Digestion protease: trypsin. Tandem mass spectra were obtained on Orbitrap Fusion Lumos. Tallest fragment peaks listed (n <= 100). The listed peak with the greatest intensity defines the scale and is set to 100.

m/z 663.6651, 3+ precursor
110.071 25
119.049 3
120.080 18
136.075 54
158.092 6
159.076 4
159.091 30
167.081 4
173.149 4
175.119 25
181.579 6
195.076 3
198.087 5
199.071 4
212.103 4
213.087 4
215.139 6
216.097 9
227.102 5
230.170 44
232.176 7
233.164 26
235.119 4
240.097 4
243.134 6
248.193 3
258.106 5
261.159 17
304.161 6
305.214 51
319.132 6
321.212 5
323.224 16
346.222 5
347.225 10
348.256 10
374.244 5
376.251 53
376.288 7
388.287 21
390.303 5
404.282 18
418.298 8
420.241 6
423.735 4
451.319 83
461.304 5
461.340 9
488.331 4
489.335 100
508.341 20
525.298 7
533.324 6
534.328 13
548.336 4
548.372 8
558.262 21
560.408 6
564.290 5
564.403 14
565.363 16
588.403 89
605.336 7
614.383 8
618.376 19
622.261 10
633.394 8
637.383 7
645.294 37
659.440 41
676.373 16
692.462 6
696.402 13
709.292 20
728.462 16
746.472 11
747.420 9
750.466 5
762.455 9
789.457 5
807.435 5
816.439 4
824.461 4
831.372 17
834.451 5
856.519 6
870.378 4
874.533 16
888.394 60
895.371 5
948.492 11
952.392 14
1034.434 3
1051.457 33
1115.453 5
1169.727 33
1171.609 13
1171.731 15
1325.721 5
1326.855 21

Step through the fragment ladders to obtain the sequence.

The neutral mass of the precursor (m/z 663.6651, 3+) is 1987.973 Da.

With water plus a proton (19.018) as the starting point, the y ladder from the C-terminus reads:
y1 175.119: +156.101 = R
y2 304.161: +129.042 = E
y? 622.261: +318.100 = residues not identified by this step
y? 709.292: +87.031 = S
y? 895.371: +186.079 = W
y? 952.392: +57.021 = G
y? 1115.453: +163.061 = Y
Final y -> MH+: 873.53 = residues not identified by this step

Beginning at a proton (1.007), read the b ions from the N-terminus:
b1 376.251: +375.244 = A with the terminal +304.21
b2 489.335: +113.084 = L/I
b3 588.403: +99.068 = V
b4 659.440: +71.037 = A
b5 746.472: +87.032 = S
b6 874.533: +128.061 = Q

Sequence with mass gaps: [TMTpro]-ALVASQYGWS{318.100}ER. I and L are not distinguished.

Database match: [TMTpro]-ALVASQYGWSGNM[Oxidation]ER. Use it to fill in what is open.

- GNM[Oxidation]: calculated 318.100, observed 318.100
Calculated mass 1987.975 Da; observed 1987.973 Da.

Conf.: 0.99
Annotation: 175.119 y1; 304.161 y2; 622.261 y5; 709.292 y6; 895.371 y7; 952.392 y8; 1115.453 y9; 376.251 b1; 489.335 b2; 588.403 b3; 659.440 b4; 746.472 b5; 874.533 b6; 158.092 y1-NH3; 558.262 y5-CH4SO; 645.294 y6-CH4SO; 831.372 y7-CH4SO; 888.394 y8-CH4SO; 1051.457 y9-CH4SO; 728.462 b5-H2O; 856.519 b6-H2O; 348.256 a1; 461.340 a2; 560.408 a3; 136.075 immonium Y; 159.091 immonium W; 305.214 intact tag